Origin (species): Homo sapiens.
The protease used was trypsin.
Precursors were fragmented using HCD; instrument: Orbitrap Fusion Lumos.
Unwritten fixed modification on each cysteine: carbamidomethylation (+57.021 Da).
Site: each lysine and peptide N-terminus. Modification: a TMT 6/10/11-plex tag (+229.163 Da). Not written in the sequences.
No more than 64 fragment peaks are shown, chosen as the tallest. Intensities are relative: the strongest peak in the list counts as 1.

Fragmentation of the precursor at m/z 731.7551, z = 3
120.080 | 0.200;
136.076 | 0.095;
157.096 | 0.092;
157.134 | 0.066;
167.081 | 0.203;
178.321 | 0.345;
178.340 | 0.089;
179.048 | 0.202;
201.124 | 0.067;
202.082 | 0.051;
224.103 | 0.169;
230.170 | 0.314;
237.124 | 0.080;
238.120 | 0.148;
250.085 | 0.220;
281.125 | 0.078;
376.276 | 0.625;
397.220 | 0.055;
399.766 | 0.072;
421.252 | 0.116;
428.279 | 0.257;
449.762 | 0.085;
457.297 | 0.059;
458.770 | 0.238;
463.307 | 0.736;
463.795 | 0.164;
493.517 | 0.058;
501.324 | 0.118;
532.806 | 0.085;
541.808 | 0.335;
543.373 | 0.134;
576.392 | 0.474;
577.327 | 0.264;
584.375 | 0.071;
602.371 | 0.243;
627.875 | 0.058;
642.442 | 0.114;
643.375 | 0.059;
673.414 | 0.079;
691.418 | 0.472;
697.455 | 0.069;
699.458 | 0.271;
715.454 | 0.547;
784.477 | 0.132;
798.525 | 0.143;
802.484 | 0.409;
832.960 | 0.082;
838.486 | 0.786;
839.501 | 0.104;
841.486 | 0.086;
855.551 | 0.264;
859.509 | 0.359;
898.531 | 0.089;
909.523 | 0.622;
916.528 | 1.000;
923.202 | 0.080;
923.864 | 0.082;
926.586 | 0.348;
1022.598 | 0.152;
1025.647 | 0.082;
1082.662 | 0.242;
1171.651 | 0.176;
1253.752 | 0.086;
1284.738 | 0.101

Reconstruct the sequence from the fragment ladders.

The precursor ion at m/z 731.7551 carries charge 3+, so its neutral mass is 2192.243 Da.

Start at 19.018 (water plus a proton) and follow the y series from the C-terminus:
y1 376.276: +357.258 = K(+229.16)
y2 463.307: +87.031 = S
y3 576.392: +113.085 = L/I
y4 691.418: +115.026 = D
y5 838.486: +147.068 = F
y6 909.523: +71.037 = A
Last y ion to MH+: 1283.73 = an open gap

b ladder, read from the N-terminal end, beginning with a proton (1.007):
b ion 501.324: +500.317 = an open gap
b ion 602.371: +101.047 = T
b ion 715.454: +113.083 = L/I
b ion 802.484: +87.030 = S
b ion 859.509: +57.025 = G
b ion 916.528: +57.019 = G
b ion 1171.651: +255.123 = an open gap
b ion 1284.738: +113.087 = L/I

What the steps support is [500.317 Da]TLSGG[255.123 Da]LAFDLSK; they leave the rest open. I and L are not distinguished.

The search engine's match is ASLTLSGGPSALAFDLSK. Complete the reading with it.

(+229.16)-ASL weighs 500.316, for the gap of 500.317.
PSA weighs 255.122, for the gap of 255.123.
Whole peptide: calculated 2192.246 Da, measured 2192.243.

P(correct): 99%
Ion assignments: 120.080: immonium F; 201.124: internal SL; 202.082: internal SGG; 230.170: cleaved tag; 376.276: y1; 463.307: y2; 501.324: b3; 576.392: y3; 602.371: b4; 673.414: y4-H2O; 691.418: y4; 715.454: b5; 784.477: b6-H2O; 802.484: b6; 838.486: y5; 859.509: b7; 909.523: y6; 916.528: b8; 1171.651: b11; 1284.738: b12